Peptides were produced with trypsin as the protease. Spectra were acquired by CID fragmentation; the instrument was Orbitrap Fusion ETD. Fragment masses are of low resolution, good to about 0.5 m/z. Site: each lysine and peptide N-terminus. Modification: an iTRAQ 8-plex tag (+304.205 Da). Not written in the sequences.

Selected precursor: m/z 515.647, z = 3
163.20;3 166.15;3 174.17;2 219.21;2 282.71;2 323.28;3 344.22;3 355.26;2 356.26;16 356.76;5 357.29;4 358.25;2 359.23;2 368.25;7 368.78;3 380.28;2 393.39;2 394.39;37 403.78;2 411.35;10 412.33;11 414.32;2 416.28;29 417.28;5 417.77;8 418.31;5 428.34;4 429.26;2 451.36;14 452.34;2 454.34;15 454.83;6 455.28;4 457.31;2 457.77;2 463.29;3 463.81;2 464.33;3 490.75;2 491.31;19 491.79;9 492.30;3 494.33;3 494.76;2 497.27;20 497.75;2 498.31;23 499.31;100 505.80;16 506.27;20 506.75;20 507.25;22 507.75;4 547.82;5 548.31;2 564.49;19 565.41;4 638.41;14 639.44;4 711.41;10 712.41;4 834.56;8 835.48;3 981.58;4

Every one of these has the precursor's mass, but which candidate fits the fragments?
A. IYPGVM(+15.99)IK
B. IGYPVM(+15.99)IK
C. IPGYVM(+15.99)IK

B
Matched b and y fragment ions: 8 for A, 10 for B and 8 for C.

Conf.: 0.98
Annotated peaks: y2++ (282.71) | y3++ (356.26) | b4++ (368.25) | b5++ (417.77) | b1 (418.31) | y1 (451.36) | y1 isotope (452.34) | y5++ (454.34) | b2-H2O (457.31) | b6++ (491.31) | b7++ (547.82) | y2 or y7++ (564.49) | b3 (638.41) | b3 isotope (639.44) | y3 (711.41) | y3 isotope (712.41) | b5 (834.56) | b5 isotope (835.48) | b6 (981.58)